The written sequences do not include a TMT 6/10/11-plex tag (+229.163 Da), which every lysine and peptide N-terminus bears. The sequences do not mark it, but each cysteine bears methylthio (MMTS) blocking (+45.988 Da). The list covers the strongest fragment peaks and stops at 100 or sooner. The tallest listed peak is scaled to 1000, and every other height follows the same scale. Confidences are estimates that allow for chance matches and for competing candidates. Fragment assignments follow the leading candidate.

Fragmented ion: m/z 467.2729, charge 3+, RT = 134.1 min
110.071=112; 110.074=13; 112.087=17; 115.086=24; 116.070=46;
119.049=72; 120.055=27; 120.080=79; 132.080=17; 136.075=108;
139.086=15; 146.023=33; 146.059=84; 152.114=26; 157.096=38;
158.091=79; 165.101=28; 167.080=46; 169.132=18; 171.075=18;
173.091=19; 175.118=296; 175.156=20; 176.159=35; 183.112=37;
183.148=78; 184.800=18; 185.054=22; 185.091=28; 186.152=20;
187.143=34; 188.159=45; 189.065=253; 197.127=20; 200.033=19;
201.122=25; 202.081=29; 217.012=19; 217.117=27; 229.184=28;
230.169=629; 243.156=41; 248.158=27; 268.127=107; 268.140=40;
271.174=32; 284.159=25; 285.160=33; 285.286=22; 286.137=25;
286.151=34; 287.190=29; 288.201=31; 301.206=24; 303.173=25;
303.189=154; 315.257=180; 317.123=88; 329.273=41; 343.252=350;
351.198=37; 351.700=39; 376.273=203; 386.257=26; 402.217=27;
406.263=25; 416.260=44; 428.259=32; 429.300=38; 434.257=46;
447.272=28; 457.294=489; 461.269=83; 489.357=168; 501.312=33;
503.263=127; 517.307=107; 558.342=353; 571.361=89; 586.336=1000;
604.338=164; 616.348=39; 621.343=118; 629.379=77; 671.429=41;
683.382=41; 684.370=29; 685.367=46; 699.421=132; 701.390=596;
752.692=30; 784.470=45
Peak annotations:
imm. R-NH3 112.087
internal PS-CO 157.096
y1-NH3 158.091
internal PS-H2O 167.080
y1 175.118
internal PS 185.091
tag ion 230.169
internal PST-H2O 268.127
internal PST 286.137
y2-NH3 286.151
y2 303.173
a1 315.257
b1 343.252
y6++ 351.198
y3 416.260
a2 429.300
b2 457.294
precursor-H2O+++ 461.269
y4 517.307
a3 558.342
b3 586.336
y5 604.338
a4 671.429
y6-H2O 683.382
y6-NH3 684.370
b4 699.421
y6 701.390
Assignment: LNELPSTLQR (confident)
PTMs: only the fixed ones
Elemental formula: C58[13C]4H107N16[15N]O19
Calculated monoisotopic mass: 1398.8034 Da
Precursor mass error: -4.6 ppm
Matched intensity: 61%
Measured neutral mass: 1398.797 Da

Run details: Species in the dataset: Mus musculus and Rattus norvegicus. The proteins were cleaved with trypsin. Which instrument? Q Exactive HF.